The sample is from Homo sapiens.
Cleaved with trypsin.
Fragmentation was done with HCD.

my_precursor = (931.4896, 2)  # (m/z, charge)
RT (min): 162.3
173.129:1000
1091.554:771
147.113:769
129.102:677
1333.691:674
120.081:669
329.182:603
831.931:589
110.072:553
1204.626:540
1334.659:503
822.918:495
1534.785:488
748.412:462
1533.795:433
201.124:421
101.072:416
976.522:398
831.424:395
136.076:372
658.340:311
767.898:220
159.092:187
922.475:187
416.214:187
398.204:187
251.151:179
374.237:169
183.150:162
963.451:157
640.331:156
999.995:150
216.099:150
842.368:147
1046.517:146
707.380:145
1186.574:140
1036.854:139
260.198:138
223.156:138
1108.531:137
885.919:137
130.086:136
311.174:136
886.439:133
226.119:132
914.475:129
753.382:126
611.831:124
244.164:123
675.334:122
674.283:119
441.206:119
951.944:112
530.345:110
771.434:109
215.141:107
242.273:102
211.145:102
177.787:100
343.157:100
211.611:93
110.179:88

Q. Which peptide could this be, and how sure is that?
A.
- TVQSLEIDLDSMRNLK - very high

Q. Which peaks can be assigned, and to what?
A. 147.113 y1+ +K, 260.198 y2+ +L, 374.237 y3+ +N, 530.345 y4+ +R, 748.412 y6+ +SM, 976.522 y8+ +LD, 1091.554 y9+ +D, 1204.626 y10+ +I, 1333.691 y11+ +E, 1533.795 y13+ +SL, 831.424 y14++ +Q, 201.124 b2+ +TV, 329.182 b3+ +Q, 416.214 b4+ +S, 658.340 b6+ +LE, 771.434 b7+ +I, 886.439 b8+ +D, 129.102 y1-H2O+, 130.086 y1-NH3+, 822.918 y14-NH3++, 311.174 b3-H2O+, 398.204 b4-H2O+, 640.331 b6-H2O+, 173.129 a2+, 922.475 parent-H2O++, 216.099 QS internal, 101.072 imm. Q, 831.931 y14++ isotope, 1534.785 y13+ isotope

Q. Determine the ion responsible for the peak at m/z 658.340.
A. The peak at m/z 658.340 is b6+: the first 6 residues (TVQSLE), charge 1+.

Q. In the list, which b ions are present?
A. b2, b3, b4, b6, b7 and b8.

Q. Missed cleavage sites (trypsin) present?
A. No cut occurred after R13, so the count is 1.